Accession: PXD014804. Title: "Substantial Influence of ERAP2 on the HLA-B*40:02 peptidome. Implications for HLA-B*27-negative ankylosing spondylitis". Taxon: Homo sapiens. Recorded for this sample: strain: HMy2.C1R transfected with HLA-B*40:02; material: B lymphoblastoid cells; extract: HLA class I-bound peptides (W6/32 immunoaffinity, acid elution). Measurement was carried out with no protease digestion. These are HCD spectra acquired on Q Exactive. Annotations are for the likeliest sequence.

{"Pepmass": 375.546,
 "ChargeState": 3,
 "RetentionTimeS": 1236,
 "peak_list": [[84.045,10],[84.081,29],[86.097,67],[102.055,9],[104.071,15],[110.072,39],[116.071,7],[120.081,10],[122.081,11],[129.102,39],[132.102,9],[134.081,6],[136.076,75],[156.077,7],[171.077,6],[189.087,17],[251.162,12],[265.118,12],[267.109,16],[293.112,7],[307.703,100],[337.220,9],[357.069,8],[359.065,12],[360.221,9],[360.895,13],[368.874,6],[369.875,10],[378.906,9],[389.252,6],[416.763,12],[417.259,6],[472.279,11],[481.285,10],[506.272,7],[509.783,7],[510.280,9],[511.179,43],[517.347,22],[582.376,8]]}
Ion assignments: 132.10 (y1), 582.38 (y5), 360.22 (y6^2), 416.76 (y7^2), 481.29 (y8^2), 293.11 (b2), 472.28 (y8-18^2), 265.12 (a2), 369.88 (p-17^3), 84.05 (imm E-18), 84.08 (imm K-17), 86.10 (imm L/I), 102.06 (imm E), 110.07 (imm H), 136.08 (imm Y)
Candidate sequences:
1) YEIHHGKKI (near certain)
Modifications: none; Matched intensity: 44%; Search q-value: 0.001; Organism: Homo sapiens; Observed mass: 1123.616 Da; Order taken from the database: H5-K8